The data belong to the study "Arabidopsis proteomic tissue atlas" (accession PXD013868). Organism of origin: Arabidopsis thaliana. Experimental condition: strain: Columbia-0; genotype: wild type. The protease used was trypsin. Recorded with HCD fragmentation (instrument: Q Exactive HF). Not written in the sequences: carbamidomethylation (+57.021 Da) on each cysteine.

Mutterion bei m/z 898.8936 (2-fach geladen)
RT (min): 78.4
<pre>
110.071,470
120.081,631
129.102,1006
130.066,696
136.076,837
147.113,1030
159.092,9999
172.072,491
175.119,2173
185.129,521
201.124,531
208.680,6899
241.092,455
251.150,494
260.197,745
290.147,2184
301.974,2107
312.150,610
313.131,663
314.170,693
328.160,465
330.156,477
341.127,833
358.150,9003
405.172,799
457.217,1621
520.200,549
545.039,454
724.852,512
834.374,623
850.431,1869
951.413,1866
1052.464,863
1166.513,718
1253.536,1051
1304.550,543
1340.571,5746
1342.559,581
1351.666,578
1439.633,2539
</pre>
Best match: NGWVSSNTGNFLDDDR
ID confidence: confident, 99%
Could also be: none close
Modified residues: none | Elemental formula: C75H109N23O29 | Theoretical neutral mass: 1795.7762 Da | Explained intensity: 64% | Bonds covered: 11 of 15 | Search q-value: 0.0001 | Neutral mass: 1795.773 Da | Stretches of unproven order: N1-G2, G9-L12
Labelled peaks:
m/z 175.119: y1
m/z 290.147: y2
m/z 405.172: y3
m/z 520.200: y4
m/z 951.413: y8
m/z 1052.464: y9
m/z 1166.513: y10
m/z 1253.536: y11
m/z 1340.571: y12
m/z 1439.633: y13
m/z 172.072: b2
m/z 358.150: b3
m/z 457.217: b4
m/z 341.127: b3-NH3
m/z 330.156: a3
m/z 120.081: imm. F
m/z 159.092: imm. W